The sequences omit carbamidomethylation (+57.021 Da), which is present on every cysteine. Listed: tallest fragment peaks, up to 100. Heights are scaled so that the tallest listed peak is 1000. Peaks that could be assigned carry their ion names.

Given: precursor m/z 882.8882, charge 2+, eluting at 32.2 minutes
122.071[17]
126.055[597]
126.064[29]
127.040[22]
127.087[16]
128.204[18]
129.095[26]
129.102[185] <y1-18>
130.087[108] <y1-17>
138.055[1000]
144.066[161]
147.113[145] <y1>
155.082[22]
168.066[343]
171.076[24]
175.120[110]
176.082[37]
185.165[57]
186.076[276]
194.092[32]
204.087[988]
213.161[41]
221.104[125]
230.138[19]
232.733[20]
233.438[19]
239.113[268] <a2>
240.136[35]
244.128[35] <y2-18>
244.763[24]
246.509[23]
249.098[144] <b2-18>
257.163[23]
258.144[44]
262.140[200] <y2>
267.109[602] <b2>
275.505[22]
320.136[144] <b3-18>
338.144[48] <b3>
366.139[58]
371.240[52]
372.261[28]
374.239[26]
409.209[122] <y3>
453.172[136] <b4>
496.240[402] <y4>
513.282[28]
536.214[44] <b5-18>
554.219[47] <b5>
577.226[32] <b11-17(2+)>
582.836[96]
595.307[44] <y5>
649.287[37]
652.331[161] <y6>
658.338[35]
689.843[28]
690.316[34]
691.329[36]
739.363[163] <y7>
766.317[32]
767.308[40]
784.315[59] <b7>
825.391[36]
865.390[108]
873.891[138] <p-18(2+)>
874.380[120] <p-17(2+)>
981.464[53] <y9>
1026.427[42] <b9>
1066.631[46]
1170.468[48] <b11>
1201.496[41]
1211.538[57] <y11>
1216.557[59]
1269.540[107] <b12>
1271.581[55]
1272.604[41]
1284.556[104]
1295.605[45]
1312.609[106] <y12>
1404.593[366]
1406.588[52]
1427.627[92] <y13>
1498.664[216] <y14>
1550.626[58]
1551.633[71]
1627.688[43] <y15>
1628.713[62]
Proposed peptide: HEADTTENQSGVSFDK (prob. 99%)
Chemical formula: C72H109N21O31; Theoretical neutral mass: 1763.7598 Da; Precursor mass error: +1.1 ppm; Cleavages seen: 13 of 15; Protein match: Sodium/potassium-transporting ATPase subunit alpha-1 (ATP1A1, P05023); Neutral mass: 1763.762 Da

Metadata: The analysed material came from Homo sapiens. For these spectra the fragmentation method was HCD.